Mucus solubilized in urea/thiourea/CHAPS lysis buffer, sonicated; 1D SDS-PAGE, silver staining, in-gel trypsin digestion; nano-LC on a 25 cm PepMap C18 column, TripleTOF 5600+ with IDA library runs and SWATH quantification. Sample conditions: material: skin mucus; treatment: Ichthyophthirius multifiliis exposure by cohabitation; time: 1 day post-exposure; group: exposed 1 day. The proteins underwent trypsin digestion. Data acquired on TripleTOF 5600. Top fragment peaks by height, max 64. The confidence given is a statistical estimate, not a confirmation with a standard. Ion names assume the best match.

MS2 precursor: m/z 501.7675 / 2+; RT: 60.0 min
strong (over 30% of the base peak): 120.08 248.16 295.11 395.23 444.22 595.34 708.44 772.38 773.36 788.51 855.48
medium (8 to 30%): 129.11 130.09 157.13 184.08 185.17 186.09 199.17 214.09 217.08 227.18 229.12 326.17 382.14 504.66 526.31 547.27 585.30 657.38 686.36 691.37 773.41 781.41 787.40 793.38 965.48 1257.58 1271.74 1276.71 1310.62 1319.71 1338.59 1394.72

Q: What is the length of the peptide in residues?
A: 8 amino acid residues.

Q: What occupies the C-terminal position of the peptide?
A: The residue is lysine (K).

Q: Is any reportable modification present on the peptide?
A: Yes. On the peptide: oxidation on M2.

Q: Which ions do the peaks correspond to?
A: 248.16 -> y(2), 395.23 -> y(3), 595.34 -> y(5), 708.44 -> y(6), 855.48 -> y(7), 295.11 -> b(2), 120.08 -> immonium F

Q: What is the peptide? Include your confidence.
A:
  FM(ox)LSIFTK	0.99

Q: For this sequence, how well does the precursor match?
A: -5.1 ppm, based on a calculated m/z of 501.7701.

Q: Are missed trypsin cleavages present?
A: The peptide contains none.

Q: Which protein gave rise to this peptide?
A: Zgc:162184 (A0A8C1I538), residues 494 to 501; the same sequence is also encoded elsewhere (other genes: 14).